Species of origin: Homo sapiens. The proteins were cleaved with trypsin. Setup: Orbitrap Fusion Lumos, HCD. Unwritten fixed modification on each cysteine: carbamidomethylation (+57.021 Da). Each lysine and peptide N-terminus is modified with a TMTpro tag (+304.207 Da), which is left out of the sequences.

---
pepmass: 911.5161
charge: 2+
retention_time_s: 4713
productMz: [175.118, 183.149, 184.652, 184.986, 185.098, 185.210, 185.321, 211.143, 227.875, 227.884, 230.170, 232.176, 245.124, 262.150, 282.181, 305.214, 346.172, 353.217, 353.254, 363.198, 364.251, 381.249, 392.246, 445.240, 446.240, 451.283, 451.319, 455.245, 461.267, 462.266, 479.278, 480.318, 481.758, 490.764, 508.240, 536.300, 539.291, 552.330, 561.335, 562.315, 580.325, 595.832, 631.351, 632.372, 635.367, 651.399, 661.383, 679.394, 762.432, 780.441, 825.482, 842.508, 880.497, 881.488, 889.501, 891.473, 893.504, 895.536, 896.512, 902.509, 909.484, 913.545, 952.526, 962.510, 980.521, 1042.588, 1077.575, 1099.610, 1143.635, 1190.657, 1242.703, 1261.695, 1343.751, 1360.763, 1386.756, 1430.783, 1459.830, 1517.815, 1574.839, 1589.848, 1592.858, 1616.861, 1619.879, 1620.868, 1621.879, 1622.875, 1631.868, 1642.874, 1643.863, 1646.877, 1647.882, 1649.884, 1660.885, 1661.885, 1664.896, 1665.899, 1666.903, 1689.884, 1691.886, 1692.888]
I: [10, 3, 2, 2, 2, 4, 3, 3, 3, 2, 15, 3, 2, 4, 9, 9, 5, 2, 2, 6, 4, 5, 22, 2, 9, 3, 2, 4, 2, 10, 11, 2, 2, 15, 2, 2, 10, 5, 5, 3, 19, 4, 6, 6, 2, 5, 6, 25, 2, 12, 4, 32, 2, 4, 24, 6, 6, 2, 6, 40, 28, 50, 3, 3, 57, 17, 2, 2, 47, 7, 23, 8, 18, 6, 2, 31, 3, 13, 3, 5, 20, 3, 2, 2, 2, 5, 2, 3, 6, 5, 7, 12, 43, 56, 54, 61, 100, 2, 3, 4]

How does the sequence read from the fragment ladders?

Precursor m/z = 911.5161, charge = 2+, neutral mass = 1821.018 Da.

We read the y series from the C-terminus, starting from water plus a proton (19.018):
y1 175.118: +156.100 = R
y2 262.150: +87.032 = S
y3 363.198: +101.048 = T
y4 462.266: +99.068 = V
y5 561.335: +99.069 = V
y6 632.372: +71.037 = A
y8 842.508: +210.136 = perhaps L/I + P (order unknown)
y9 913.545: +71.037 = A
y10 1042.588: +129.043 = E
y11 1143.635: +101.047 = T
y12 1242.703: +99.068 = V
y13 1343.751: +101.048 = T
y14 1430.783: +87.032 = S
Remaining mass between the last y ion and MH+: 391.24 = S with the terminal +304.21

b series, read from the N-terminus, starting from a proton (1.007):
b1 392.246: +391.239 = S with the terminal +304.21
b2 479.278: +87.032 = S
b3 580.325: +101.047 = T
b4 679.394: +99.069 = V
b5 780.441: +101.047 = T
b6 909.484: +129.043 = E
b7 980.521: +71.037 = A
b8 1077.575: +97.054 = P
b9 1190.657: +113.082 = L/I
b10 1261.695: +71.038 = A
b11 1360.763: +99.068 = V
b12 1459.830: +99.067 = V
From the last b ion up to MH+ less water: 344.18 = an unread stretch

The matched sequence, SSTVTEAPIAVVTSR, has a theoretical mass of 1821.017 Da. The mass differences alone cannot distinguish L from I.

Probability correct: 0.99
Peak identities:
175.118 → y1
183.149 → internal PI-28
211.143 → internal PI
245.124 → y2-17
262.150 → y2
282.181 → internal API
305.214 → intact tag
346.172 → y3-17
353.217 → internal APIA
363.198 → y3
364.251 → a1
381.249 → internal PIAV
392.246 → b1
445.240 → y4-17
451.283 → a2
461.267 → b2-18
462.266 → y4
479.278 → b2
480.318 → internal PIAVV
552.330 → a3
561.335 → y5
562.315 → b3-18
580.325 → b3
632.372 → y6
651.399 → a4
661.383 → b4-18
679.394 → b4
762.432 → b5-18
780.441 → b5
825.482 → y8-17
842.508 → y8
881.488 → a6
891.473 → b6-18
895.536 → y9-18
896.512 → y9-17
902.509 → prec-18(2+)
909.484 → b6
913.545 → y9
952.526 → a7
962.510 → b7-18
980.521 → b7
1042.588 → y10
1077.575 → b8
1143.635 → y11
1190.657 → b9
1242.703 → y12
1261.695 → b10
1343.751 → y13
1360.763 → b11
1430.783 → y14
1459.830 → b12